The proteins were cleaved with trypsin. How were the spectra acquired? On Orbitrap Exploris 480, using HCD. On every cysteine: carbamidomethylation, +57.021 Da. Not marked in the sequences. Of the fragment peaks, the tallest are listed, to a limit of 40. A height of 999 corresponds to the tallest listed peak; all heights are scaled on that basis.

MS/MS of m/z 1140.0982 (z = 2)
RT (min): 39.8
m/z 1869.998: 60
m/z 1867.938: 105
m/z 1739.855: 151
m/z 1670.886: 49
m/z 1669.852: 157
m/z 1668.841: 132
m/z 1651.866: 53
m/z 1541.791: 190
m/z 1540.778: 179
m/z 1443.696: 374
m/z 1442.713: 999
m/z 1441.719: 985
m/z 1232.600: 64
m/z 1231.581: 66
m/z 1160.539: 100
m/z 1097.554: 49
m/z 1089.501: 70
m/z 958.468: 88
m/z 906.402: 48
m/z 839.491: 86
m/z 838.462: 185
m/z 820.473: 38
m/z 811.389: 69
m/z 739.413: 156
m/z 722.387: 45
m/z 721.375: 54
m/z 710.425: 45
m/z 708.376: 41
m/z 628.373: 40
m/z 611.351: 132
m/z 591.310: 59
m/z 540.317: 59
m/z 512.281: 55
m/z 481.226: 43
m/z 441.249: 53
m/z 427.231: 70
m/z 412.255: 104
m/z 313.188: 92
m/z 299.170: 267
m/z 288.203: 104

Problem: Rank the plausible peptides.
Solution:
* VQAIQAQVPLAAMFGYSTDLR (confidence 99%)

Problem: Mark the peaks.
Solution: 1442.71 [y(13) isotope], 1441.72 [y(13)], 299.17 [b(3)], 1541.79 [y(14) isotope], 838.46 [b(8)], 1540.78 [y(14)], 1669.85 [y(15) isotope], 739.41 [b(7)], 1739.86 [y(16)], 611.35 [b(6)], 1668.84 [y(15)], 1867.94 [y(17)], 288.20 [y(2)], 412.26 [b(4)], 1160.54 [y(10)], 313.19 [internal-QAI], 958.47 [y(8)], 1089.50 [y(9)], 427.23 [internal-QAQV], 811.39 [y(7)], 1231.58 [y(11)], 540.32 [b(5)], 591.31 [y(5)], 721.38 [y(13)²⁺], 441.25 [internal-QAIQ], 1670.89 [b(16)-H2O], 722.39 [b(7)-NH3], 820.47 [b(8)-H2O]

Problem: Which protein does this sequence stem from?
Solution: Elongation factor G 2 (fusA2, Q1D777), residues 645 to 665.

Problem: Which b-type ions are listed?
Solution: b3, b4, b5, b6, b7 and b8.